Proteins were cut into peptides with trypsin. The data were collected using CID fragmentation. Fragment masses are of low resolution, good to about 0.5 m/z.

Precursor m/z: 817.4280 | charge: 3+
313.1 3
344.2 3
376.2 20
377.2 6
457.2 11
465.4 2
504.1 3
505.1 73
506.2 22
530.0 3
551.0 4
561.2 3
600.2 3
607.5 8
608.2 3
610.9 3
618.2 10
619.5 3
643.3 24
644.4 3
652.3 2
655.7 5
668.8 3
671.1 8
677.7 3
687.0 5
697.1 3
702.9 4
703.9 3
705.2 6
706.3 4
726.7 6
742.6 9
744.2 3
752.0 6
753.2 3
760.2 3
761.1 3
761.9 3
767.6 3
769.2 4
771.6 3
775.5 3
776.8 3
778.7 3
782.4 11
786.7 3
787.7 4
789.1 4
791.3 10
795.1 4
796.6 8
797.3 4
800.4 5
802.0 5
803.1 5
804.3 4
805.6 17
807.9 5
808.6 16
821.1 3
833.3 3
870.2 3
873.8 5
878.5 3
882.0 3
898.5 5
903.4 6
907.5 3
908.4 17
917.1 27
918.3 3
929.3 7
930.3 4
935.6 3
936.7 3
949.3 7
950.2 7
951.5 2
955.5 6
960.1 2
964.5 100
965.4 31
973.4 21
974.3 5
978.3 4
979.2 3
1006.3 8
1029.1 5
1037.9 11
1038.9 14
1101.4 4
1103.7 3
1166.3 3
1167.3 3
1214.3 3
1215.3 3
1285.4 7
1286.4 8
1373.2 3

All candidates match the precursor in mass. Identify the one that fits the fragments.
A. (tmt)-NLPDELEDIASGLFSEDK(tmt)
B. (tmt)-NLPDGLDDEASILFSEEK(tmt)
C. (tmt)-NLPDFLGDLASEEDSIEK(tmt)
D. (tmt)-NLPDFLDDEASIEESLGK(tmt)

The answer is C. For the b and y ions, the match counts are 5 for A, 6 for B, 13 for C and 7 for D.

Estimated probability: 99%
Fragment ions: y1+ = 376.2 | y1+ iso1 = 377.2 | b2+ = 457.2 | y2+ = 505.1 | y2+ iso1 = 506.2 | y3-H2O+ = 600.2 | y3+ = 618.2 | b10++ = 643.3 | y4+ = 705.2 | b15-NH3++ or b15-H2O++ = 908.4 | b15++ = 917.1 | b6+ = 929.3 | b6+ iso1 = 930.3 | b16-H2O++ = 964.5 | b16++ = 973.4 | b17++ = 1037.9 | b8+ = 1101.4